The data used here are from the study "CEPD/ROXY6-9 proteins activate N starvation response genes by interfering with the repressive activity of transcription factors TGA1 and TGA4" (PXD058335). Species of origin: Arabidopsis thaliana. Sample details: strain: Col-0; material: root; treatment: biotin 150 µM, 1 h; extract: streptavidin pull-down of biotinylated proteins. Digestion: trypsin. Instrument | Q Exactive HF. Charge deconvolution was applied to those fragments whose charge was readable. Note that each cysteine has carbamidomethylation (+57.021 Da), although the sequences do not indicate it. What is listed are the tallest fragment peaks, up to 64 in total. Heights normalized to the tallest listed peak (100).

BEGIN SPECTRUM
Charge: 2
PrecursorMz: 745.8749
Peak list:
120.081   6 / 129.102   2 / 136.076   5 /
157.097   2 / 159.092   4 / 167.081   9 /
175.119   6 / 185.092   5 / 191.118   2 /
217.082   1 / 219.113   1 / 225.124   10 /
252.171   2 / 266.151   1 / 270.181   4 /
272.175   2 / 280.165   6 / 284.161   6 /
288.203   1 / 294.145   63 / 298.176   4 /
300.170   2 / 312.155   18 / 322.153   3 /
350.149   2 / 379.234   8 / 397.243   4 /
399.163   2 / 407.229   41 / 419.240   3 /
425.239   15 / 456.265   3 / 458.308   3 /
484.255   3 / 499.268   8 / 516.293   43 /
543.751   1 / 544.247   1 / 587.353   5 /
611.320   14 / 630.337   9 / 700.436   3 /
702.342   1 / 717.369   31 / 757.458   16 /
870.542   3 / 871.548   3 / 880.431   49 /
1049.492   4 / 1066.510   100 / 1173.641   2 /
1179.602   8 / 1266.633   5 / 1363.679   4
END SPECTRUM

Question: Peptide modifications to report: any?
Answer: Yes: formylation on the N-terminus.

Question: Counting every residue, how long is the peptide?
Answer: The peptide has 12 residues.

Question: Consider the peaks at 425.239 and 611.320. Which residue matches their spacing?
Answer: The separation is 186.081, consistent with tryptophan (W) at residue mass 186.079.

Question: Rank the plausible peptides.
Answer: [Formyl]-VPSIWYSNPPFR
P(correct): 0.90

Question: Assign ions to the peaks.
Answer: Imm-F at 120.081 | Imm-Y at 136.076 | internal PS-CO at 157.097 | Imm-W at 159.092 | internal PS-H2O at 167.081 | y1 at 175.119 | internal PS at 185.092 | b2 at 225.124 | internal IW-CO at 272.175 | internal PSI-H2O at 280.165 | a3 at 284.161 | b3-H2O at 294.145 | internal PSI at 298.176 | internal IW at 300.170 | b3 at 312.155 | internal WY-CO at 322.153 | internal WY at 350.149 | a4 at 397.243 | b4-H2O at 407.229 | y3 at 419.240 | b4 at 425.239 | internal PSIW at 484.255 | y4-NH3 at 499.268 | y4 at 516.293 | b5 at 611.320 | y5 at 630.337 | y6 at 717.369 | y7 at 880.431 | y8-NH3 at 1049.492 | y8 at 1066.510 | y9 at 1179.602 | y10 at 1266.633 | y11 at 1363.679

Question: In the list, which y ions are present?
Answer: y1, y3, y4, y5, y6, y7, y8, y9, y10 and y11.

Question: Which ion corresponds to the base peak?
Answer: That peak, m/z 1066.510, is y8: the last 8 residues (WYSNPPFR), charge 1+.

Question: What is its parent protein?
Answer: Methylcrotonoyl-CoA carboxylase subunit alpha, mitochondrial (MCCA, Q42523), residues 530 to 541 (not unique: other genes encoding it, 2).

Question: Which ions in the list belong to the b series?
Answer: b2, b3, b4 and b5.